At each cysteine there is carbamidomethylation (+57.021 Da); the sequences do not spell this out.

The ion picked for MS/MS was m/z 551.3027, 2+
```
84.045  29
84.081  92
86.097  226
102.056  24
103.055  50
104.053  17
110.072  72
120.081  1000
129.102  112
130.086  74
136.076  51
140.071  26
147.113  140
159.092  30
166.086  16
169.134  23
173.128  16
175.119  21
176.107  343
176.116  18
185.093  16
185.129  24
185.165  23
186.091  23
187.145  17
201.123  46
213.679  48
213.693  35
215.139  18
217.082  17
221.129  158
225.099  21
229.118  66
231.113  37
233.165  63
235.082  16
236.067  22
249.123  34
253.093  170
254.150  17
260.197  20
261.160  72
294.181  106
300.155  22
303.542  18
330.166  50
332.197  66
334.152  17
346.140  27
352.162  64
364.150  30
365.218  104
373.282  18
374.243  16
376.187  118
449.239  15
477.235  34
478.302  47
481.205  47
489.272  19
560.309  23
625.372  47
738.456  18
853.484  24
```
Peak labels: 147.113 (y1 +K) | 294.181 (y2 +F) | 365.218 (y3 +A) | 478.302 (y4 +I) | 625.372 (y5 +F) | 738.456 (y6 +L) | 853.484 (y7 +D) | 249.123 (b2 +FT) | 364.150 (b3 +D) | 477.235 (b4 +L) | 129.102 (y1-H2O) | 130.086 (y1-NH3) | 231.113 (b2-H2O) | 346.140 (b3-H2O) | 221.129 (a2) | 449.239 (a4) | 185.129 (internal IA) | 201.123 (internal DL-CO) | 217.082 (internal TD) | 229.118 (internal DL) | 233.165 (internal LF-CO) | 261.160 (internal LF) | 330.166 (internal TDL) | 332.197 (internal FIA) | 374.243 (internal LFI) | 376.187 (internal DLF) | 489.272 (internal DLFI) | 84.081 (imm. K-NH3) | 86.097 (imm. L/I) | 120.081 (imm. F)
Top hit: FTDLFIAFK (confident, 99%)
Elemental formula: C56H80N10O13; Calculated monoisotopic mass: 1100.5906 Da; Mass error: +0.2 ppm; Cleavages seen: 7 of 8; Observed mass: 1100.591 Da

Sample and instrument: organism=Staphylococcus aureus. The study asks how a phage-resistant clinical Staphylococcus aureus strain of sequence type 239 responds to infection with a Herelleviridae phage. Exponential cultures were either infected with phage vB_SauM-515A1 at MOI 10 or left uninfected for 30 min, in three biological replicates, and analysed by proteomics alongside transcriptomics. Recorded for this sample: strain: SA191REV (sequence type 239); material: cells; medium: LB. Proteolysis: trypsin. Measured on Q Exactive HF.